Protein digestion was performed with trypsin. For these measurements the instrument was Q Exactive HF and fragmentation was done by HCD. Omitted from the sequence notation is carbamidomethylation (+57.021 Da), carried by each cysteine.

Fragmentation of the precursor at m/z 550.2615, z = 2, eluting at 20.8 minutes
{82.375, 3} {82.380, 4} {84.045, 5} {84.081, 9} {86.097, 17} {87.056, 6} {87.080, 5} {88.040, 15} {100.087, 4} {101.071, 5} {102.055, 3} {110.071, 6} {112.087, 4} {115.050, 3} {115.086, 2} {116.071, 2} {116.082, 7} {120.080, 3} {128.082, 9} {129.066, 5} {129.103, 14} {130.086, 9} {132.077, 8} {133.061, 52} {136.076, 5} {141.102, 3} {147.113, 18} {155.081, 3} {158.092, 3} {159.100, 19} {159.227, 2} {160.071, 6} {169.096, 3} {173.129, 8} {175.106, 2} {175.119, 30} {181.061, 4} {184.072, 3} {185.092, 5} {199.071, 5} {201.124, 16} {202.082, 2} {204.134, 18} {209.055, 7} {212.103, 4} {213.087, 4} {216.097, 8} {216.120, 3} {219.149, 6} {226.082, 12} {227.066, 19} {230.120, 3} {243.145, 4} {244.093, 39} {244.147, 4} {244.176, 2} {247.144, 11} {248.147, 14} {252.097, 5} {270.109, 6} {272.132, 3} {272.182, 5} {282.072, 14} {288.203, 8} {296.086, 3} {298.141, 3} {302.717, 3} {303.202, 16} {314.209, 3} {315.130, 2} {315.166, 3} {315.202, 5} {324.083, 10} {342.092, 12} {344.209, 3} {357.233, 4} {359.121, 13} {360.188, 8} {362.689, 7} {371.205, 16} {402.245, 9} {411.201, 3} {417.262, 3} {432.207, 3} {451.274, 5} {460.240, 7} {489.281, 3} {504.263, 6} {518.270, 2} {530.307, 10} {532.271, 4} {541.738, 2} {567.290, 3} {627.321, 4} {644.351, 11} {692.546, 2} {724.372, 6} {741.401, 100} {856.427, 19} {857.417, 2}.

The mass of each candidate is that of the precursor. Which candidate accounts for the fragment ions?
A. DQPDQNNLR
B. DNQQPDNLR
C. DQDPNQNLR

C
b and y ions matched to peaks: 6 for A, 3 for B and 10 for C.

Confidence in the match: 0.99
Annotation: imm(Q-NH3) = 84.045; imm(L/I) = 86.097; imm(N) = 87.056; a1 = 88.040; imm(Q) = 101.071; imm(R-NH3) = 112.087; y1-NH3 = 158.092; y1 = 175.119; internal-DP-CO = 185.092; internal-PN = 212.103; internal-DP = 213.087; a2 = 216.097; b2-H2O = 226.082; b2-NH3 = 227.066; b2 = 244.093; y2 = 288.203; b3-NH3 = 342.092; b3 = 359.121; y6-NH3(2+) = 362.689; y6(2+) = 371.205; y3 = 402.245; y4 = 530.307; internal-PNQNL = 567.290; y5-NH3 = 627.321; y5 = 644.351; y6-NH3 = 724.372; y6 = 741.401; y7 = 856.427